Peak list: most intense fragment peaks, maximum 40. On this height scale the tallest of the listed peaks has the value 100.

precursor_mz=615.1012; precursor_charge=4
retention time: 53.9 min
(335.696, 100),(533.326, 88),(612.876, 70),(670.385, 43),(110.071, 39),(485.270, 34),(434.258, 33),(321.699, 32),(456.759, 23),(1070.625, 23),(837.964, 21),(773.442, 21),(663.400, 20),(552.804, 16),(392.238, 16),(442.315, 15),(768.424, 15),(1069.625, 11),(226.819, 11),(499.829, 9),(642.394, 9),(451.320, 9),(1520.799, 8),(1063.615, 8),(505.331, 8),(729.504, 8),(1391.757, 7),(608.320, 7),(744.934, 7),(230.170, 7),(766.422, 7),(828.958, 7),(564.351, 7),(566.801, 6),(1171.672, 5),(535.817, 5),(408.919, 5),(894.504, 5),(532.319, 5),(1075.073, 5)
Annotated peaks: 335.696 b3^2, 533.326 b2, 612.876 y5^2, 670.385 b3, 110.071 immonium H, 485.270 b6^2, 434.258 b1, 456.759 b5^2, 837.964 y9^2, 773.442 y8^2, 663.400 y6^2, 392.238 b4^2, 442.315 y2^2, 499.829 y3^2, 642.394 a3, 451.320 y1, 505.331 a2, 608.320 b8-18^2, 744.934 y7^2, 828.958 y9-18^2, 564.351 y4^2, 566.801 b7^2, 408.919 y5^3, 894.504 y10^2
Sequence: [+304.2071]-EVHIEGYTPEDK[+304.2071]K[+304.2071] 0.99
Modifications: a TMTpro tag on the N-terminus, a TMTpro tag on K12 and a TMTpro tag on K13
Formula: C92[13C]21H180N20[15N]6O33
Precursor error: +1.0 ppm
Share of listed intensity explained: 78%
Backbone bonds with an ion: 12 of 12
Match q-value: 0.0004

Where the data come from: Proteins were subjected to digestion with trypsin. Instrument: Orbitrap Fusion Lumos.